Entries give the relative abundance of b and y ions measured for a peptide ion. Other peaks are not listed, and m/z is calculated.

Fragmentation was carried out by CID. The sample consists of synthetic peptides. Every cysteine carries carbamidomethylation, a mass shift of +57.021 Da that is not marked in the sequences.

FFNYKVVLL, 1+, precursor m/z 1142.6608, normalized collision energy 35
409.187 (4) "b3",
571.418 (2) "y5",
572.250 (10) "b4",
700.345 (8) "b5",
734.481 (2) "y6",
799.414 (39) "b6",
848.524 (1) "y7",
898.482 (67) "b7",
1011.566 (100) "b8"

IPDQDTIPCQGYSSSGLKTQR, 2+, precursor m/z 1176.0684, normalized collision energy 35
404.225 (1) "y3",
569.257 (3) "b5",
670.304 (4) "b6",
702.426 (2) "y6",
783.388 (5) "b7",
784.878 (8) "y14^2",
789.458 (2) "y7",
876.490 (3) "y8",
891.944 (4) "y16^2",
949.457 (1) "y17^2",
963.522 (5) "y9",
1013.487 (12) "y18^2",
1071.000 (12) "y19^2",
1119.526 (6) "y20^2",
1126.585 (3) "y10",
1183.607 (5) "y11",
1311.665 (3) "y12",
1388.615 (1) "b12",
1471.696 (2) "y13",
1568.749 (100) "y14",
1681.833 (3) "y15",
1782.880 (7) "y16",
1897.907 (1) "y17",
1947.912 (2) "b18"

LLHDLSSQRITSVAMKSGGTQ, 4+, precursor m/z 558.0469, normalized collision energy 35
227.175 (2) "b2",
354.671 (8) "y7^2",
364.234 (2) "b3",
390.189 (22) "y8^2",
422.238 (2) "b11^3",
439.724 (2) "y9^2",
449.199 (9) "y5",
451.249 (3) "b12^3",
479.261 (4) "b4",
484.272 (8) "b13^3",
507.951 (39) "b14^3",
517.603 (3) "y15^3",
525.788 (7) "b9^2",
533.763 (5) "y11^2",
546.614 (5) "y16^3",
577.294 (19) "y6",
582.330 (5) "b10^2",
592.345 (1) "b5",
594.329 (12) "b16^3",
623.340 (2) "b17^3",
632.854 (12) "b11^2",
642.347 (7) "b18^3",
661.354 (9) "b19^3",
668.356 (15) "y13^2",
676.370 (39) "b12^2",
679.377 (3) "b6",
695.037 (85) "b20^3",
706.032 (3) "y20^3",
708.334 (24) "y7",
725.904 (57) "b13^2",
732.385 (3) "y14^2",
761.423 (100) "b14^2",
766.409 (1) "b7",
779.372 (15) "y8",
826.943 (27) "b15^2"